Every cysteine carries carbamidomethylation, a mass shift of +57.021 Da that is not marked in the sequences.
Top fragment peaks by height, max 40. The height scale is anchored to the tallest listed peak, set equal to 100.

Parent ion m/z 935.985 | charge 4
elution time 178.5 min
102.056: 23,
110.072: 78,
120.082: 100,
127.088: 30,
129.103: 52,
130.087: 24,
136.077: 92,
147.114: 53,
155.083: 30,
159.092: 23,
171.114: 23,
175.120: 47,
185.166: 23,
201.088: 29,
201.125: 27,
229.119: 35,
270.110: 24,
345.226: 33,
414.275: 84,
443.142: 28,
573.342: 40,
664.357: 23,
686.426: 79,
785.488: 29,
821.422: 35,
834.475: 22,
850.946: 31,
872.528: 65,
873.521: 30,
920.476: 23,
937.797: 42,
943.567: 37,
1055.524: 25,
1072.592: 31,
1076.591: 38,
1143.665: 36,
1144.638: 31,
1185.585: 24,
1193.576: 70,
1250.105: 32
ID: DRKPEAFEVLAALN[+0.9840]DTTPDDDAIVAEASVIIDAVR
How sure: 65%
Lower-ranked matches: DRKPEAFEVLAALNDTTPDDDAIVAEASVIIDAVR at M+1 - 15%; something unlisted - 20%
Observed mass: 3739.911 Da
Fragment annotation (first sequence): immonium E at 102.056, immonium F at 120.082, y1 at 175.120, y3 at 345.226, internal PDDD at 443.142, y5 at 573.342, b12²⁺ at 664.357, y6 at 686.426, y7 at 785.488, y8 at 872.528, y9 at 943.567, b9-NH3 at 1055.524, y10 at 1072.592, y11 at 1143.665, b22²⁺ at 1193.576, b23²⁺ at 1250.105

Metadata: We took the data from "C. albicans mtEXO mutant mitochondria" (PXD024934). The origin of the sample is Candida albicans. Recorded for this sample: material: isolated mitochondria; extract: FASP trypsin digest. Cleaved with trypsin. Fragment spectra were generated by HCD and measured on LTQ Orbitrap Elite.